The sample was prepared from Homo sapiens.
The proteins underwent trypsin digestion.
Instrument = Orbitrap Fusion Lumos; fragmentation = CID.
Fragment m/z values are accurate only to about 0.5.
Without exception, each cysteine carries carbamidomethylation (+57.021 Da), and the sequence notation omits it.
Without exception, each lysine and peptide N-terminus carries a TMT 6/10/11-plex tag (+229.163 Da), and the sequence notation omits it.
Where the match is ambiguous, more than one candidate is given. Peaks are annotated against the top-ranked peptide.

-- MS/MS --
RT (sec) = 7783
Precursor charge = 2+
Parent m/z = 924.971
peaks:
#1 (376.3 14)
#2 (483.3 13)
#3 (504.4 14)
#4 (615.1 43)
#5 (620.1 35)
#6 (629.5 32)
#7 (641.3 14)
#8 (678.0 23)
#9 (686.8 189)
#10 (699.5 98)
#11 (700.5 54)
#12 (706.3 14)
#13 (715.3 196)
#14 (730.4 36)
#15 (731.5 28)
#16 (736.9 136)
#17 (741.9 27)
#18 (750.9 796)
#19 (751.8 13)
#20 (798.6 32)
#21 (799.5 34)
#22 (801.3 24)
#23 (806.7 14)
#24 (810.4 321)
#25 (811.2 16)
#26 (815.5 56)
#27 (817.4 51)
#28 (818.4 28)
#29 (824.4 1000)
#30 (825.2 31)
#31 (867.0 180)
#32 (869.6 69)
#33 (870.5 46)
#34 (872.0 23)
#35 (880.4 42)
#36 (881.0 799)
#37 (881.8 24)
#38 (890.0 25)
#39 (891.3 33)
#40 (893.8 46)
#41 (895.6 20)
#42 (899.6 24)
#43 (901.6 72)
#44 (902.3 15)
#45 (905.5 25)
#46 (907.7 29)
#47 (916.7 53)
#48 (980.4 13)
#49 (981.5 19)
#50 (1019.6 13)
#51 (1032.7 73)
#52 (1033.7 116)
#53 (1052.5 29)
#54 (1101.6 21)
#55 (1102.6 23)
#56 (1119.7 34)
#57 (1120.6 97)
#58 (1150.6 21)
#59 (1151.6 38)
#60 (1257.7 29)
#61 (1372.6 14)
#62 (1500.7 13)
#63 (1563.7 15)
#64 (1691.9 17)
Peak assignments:
730.4  y7+
817.4  y8+
1150.6  y11+
483.3  b3+
699.5  b5+
798.6  b6+
869.6  b7+
1032.7  b8+
1119.7  b9+
686.8  b11++
715.3  b12++
750.9  b13++
799.5  y8-H2O+
1033.7  y10-H2O+
1101.6  b9-H2O+
1102.6  b9-NH3+
700.5  b5+ iso1
818.4  y8+ iso1
870.5  b7+ iso1
Interpretation: GPVTDVAYSHDGAFLA (high, 99%)
PTMs: only the fixed ones
Calculated mass: 1847.9257 Da
Explained intensity: 35%
Bond coverage: 9 of 15
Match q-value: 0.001
Source protein: WD repeat-containing protein 1 (WDR1, O75083)
Location: 490-505
Termini: one end was not made by the enzyme